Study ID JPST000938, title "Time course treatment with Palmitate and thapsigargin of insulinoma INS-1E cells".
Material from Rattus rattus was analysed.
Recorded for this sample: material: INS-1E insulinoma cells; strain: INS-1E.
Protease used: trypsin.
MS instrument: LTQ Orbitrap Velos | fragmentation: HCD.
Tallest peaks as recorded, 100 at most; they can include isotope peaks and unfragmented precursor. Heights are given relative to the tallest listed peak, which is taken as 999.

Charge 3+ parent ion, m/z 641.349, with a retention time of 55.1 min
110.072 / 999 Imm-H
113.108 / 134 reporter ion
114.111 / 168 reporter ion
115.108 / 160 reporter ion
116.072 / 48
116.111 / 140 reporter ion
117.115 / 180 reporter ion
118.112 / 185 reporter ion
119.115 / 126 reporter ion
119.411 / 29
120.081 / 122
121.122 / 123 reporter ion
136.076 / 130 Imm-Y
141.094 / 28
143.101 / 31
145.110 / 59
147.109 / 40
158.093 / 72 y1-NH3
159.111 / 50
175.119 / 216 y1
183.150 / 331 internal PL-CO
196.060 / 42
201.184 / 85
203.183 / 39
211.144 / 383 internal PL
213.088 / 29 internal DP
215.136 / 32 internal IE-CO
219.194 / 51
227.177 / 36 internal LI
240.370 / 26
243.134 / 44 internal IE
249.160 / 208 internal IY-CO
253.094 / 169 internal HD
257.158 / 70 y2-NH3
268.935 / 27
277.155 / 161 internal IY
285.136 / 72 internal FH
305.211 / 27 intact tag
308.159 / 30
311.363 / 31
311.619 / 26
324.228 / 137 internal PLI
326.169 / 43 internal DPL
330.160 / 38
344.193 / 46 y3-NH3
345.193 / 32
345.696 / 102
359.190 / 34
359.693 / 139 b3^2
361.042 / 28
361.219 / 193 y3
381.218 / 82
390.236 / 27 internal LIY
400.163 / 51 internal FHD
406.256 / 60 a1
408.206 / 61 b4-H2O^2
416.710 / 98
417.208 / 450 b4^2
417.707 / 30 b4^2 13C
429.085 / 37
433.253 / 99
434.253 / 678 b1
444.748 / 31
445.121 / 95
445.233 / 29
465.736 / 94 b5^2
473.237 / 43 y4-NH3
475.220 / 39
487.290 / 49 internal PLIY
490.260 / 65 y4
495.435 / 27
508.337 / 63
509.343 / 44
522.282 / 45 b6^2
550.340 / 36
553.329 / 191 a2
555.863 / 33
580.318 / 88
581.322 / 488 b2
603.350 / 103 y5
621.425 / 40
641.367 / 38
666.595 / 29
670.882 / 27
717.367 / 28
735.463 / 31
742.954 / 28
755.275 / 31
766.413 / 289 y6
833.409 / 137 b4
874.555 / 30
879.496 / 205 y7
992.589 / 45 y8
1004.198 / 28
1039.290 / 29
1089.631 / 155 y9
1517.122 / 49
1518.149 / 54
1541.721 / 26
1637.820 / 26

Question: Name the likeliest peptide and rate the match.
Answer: [iTRAQ8plex]-EFHDPLIYIESVR (very strong, 99%)

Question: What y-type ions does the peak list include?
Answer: y1, y3, y4, y5, y6, y7, y8 and y9.

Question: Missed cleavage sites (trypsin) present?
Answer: No.